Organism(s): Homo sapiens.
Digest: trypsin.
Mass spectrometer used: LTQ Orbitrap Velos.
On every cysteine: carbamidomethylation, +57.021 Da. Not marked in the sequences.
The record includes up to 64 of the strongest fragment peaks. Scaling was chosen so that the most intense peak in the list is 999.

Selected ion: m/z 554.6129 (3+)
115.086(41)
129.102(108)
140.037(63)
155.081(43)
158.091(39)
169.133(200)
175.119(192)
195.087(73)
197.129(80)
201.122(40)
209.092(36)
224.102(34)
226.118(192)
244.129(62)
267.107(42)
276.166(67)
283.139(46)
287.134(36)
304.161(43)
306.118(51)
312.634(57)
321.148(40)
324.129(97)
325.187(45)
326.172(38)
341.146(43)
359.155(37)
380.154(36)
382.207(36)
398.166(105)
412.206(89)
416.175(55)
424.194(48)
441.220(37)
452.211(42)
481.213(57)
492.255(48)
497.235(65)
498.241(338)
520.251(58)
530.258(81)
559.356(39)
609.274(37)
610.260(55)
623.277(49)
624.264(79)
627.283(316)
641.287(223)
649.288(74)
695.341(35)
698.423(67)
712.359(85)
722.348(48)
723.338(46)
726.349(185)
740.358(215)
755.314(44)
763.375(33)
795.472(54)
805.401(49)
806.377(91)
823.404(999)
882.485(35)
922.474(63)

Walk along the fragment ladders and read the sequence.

The precursor m/z of 554.6129 at charge 3+ translates to a neutral mass of 1660.817 Da.

y series read C-terminus first; origin at water plus a proton (19.018):
y1 175.119: +156.101 = R
y2 304.161: +129.042 = E
y3 441.220: +137.059 = H
y4 498.241: +57.021 = G
y5 627.283: +129.042 = E
y6 726.349: +99.066 = V
y7 823.404: +97.055 = P
y8 922.474: +99.070 = V
Delta (MH+ - last y): 739.35 = an open gap

b series, N-terminal residue first, counted from a proton (1.007):
b2 244.129: +243.122 = tentatively D + K, or R + S, order unknown
b3 359.155: +115.026 = D
b4 416.175: +57.020 = G
b6 641.287: +225.112 = tentatively P + Q, order unknown
b7 740.358: +99.071 = V

The steps fix [gap 243.122]DG[gap 225.112]VVPVEGHER, where a mass stands for residues that they leave open.

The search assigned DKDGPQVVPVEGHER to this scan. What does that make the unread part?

243.122: DK, 243.122 by calculation
225.112: PQ, 225.111 by calculation
The peptide's calculated mass is 1660.817 Da.

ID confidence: almost certain, 99%
Peak assignments: y1 175.119; y2 304.161; y3 441.220; y4 498.241; y5 627.283; y6 726.349; y7 823.404; y7++ 412.206; y8 922.474; b2 244.129; b3 359.155; b4 416.175; b6 641.287; b6++ 321.148; b7 740.358; y1-NH3 158.091; y2-NH3 287.134; y3-NH3 424.194; y4-NH3 481.213; y5-H2O 609.274; y5-NH3 610.260; y7-H2O 805.401; y7-NH3 806.377; b2-H2O 226.118; b3-H2O 341.146; b4-H2O 398.166; b6-H2O 623.277; b6-NH3 624.264; b6-NH3++ 312.634; b7-H2O 722.348; a7 712.359; internal GP 155.081; internal VP-CO 169.133; internal GH 195.087; internal VP 197.129; internal HE 267.107; internal GPQ 283.139; internal EGH-H2O 306.118; internal EGH 324.129; internal PQV 325.187; internal PVE 326.172; internal GPQV 382.207; internal PVEGH 520.251; internal PVEGHE 649.288